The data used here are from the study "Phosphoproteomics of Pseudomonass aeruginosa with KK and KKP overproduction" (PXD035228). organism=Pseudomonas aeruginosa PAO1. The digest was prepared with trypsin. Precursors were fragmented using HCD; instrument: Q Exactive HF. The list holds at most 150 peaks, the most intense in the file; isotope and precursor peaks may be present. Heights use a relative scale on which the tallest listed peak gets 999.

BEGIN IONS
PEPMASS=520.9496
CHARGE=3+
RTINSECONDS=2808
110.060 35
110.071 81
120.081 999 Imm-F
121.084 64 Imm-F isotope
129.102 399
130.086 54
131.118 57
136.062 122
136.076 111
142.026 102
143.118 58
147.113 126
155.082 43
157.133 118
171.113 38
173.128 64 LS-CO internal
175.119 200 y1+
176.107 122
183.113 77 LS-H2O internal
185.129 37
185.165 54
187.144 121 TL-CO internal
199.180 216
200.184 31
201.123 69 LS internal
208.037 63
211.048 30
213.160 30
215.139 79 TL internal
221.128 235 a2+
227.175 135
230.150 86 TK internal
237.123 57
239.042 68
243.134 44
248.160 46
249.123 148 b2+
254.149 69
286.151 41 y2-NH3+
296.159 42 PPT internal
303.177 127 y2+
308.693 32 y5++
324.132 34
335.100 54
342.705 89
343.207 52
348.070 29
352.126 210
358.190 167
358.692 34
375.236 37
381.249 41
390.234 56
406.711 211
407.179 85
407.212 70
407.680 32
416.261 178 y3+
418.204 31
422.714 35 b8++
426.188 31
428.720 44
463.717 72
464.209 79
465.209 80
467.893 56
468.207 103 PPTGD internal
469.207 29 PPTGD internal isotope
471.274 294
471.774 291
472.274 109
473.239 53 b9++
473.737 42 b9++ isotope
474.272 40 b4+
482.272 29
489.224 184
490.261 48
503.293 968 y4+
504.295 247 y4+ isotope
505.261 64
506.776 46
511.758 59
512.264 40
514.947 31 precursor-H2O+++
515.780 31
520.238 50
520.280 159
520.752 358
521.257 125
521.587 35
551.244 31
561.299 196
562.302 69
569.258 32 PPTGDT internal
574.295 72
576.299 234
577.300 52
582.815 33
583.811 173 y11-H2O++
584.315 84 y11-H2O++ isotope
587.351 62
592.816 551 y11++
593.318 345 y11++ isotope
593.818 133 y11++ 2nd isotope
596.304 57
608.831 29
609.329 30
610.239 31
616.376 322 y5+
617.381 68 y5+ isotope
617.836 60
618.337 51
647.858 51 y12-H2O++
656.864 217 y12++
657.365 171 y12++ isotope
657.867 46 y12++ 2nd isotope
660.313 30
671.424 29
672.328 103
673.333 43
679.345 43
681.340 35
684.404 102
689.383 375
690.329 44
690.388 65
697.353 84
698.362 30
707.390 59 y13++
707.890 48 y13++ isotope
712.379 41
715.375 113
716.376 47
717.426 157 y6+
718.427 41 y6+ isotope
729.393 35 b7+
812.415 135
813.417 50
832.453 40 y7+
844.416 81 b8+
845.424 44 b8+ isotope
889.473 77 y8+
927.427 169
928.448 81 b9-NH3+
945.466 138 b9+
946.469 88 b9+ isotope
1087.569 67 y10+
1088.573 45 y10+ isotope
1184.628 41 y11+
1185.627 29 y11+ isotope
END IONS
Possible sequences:
1) FTKPPTGDTLSIQR - 0.99
Modifications: none
Molecular formula: C69H113N19O22
Monoisotopic mass: 1559.8308 Da
Error: -2.4 ppm
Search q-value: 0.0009
Protein match: Fructose-bisphosphate aldolase (fba, Q9I5Y1)
Protein positions: 203-216
Species: Pseudomonas aeruginosa